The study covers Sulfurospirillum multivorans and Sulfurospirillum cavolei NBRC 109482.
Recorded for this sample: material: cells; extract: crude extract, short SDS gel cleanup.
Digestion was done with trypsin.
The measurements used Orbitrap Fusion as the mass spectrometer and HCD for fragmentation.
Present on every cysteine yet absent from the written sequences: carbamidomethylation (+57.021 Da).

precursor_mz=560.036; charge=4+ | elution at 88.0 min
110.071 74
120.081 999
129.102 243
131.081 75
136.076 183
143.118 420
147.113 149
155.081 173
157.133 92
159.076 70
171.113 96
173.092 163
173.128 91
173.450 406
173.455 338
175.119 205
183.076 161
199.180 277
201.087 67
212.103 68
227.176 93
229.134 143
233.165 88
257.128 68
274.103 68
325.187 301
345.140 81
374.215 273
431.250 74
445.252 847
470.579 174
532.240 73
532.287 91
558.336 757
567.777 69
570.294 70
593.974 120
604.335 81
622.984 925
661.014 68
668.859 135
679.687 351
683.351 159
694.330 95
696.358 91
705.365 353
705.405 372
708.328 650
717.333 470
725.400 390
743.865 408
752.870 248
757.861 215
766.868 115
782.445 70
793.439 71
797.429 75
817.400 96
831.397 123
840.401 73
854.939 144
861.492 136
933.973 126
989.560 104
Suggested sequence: no peptide assigned